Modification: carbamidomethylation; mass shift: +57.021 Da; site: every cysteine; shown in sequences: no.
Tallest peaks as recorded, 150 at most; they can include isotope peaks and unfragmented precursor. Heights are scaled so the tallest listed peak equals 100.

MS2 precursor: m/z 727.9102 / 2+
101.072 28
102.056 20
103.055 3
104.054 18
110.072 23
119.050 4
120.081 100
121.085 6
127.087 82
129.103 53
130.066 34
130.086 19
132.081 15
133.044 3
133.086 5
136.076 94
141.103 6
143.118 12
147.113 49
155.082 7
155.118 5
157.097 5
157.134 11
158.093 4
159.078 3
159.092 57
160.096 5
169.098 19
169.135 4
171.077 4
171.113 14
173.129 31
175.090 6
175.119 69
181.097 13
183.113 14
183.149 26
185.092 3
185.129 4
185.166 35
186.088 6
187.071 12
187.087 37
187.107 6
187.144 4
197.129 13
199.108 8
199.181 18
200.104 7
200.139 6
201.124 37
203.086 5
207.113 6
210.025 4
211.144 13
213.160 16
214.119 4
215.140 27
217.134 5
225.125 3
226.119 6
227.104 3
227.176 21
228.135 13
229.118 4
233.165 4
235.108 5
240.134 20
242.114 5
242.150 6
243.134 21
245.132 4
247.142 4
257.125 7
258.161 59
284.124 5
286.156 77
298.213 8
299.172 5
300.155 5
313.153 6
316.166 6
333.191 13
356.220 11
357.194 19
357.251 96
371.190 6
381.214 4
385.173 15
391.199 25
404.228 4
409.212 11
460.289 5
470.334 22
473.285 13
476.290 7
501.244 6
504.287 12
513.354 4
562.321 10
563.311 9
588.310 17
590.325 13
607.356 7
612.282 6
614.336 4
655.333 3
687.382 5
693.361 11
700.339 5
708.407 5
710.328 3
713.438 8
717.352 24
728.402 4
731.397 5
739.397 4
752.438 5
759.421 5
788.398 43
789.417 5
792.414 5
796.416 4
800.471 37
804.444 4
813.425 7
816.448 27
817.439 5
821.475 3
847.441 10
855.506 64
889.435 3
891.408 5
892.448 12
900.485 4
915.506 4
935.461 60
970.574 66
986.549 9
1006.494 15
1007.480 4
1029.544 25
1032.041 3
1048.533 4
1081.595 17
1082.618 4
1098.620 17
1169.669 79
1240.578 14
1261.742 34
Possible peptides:
  VWAQGLSGWLPIK - 99%
Mods: none | Formula: C71H107N17O16 | Monoisotopic mass: 1453.8082 Da | Error: -1.6 ppm | Share of listed intensity explained: 28% | From protein: Endosomal trafficking protein RME-8, putative (Tb06.2N9.230, Q584Z0) | Protein's organism: Trypanosoma brucei | Residues whose order the peaks leave open: V1-W2, G5-L6, G8-W9, P11-I12
Annotation:
imm Q: 101.072
y1-18: 129.103
y1-17: 130.086
y1: 147.113
imm W: 159.092
imm W isotope: 160.096
internal-AQG: 257.125
a2: 258.161
b2: 286.156
internal-QGL: 299.172
b3: 357.194
y3: 357.251
y4: 470.334
y6: 713.438
y7: 800.471
y9: 970.574
y11: 1169.669

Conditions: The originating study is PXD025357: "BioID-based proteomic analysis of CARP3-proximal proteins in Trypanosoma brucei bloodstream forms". Sample organism: Trypanosoma brucei. Sample details: material: cells; time: bloodstream form. enzyme=trypsin. These spectra were measured on Q Exactive. Peaks come from MaxQuant's processed lists, in which most multiply charged fragments are given as 1+.